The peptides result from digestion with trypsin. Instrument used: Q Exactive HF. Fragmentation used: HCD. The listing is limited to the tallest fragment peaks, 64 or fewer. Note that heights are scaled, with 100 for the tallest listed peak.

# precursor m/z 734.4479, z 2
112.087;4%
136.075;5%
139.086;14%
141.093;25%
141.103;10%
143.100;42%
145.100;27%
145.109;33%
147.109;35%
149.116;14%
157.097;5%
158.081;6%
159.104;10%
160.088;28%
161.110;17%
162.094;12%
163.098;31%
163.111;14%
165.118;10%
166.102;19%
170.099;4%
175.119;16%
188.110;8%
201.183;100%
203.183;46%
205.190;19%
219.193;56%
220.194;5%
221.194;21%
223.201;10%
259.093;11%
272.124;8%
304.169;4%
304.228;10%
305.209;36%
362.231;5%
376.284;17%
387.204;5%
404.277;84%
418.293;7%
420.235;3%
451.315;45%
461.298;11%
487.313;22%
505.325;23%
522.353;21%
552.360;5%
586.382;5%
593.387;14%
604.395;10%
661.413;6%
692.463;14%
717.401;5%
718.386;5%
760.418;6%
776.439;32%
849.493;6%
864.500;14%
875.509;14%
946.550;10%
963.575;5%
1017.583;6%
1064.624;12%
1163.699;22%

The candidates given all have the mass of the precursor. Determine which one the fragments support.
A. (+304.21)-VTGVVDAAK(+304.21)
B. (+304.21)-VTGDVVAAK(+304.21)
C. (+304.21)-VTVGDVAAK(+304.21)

Answer: C ((+304.21)-VTVGDVAAK(+304.21)). Per candidate, the matched b and y ions number 11 for A, 12 for B and 15 for C.

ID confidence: firm
Peaks accounted for:
  404.28 b1
  451.32 y1
  305.21 tag ion
  776.44 b5
  505.33 b2
  487.31 b2-H2O
  522.35 y2
  376.28 a1
  593.39 y3
  875.51 b6
  864.50 y6
  692.46 y4
  1064.62 y8
  946.55 b7
  604.40 b3
  272.12 int(VGD)
  1017.58 b8
  661.41 b4
  586.38 b3-H2O
  963.58 y7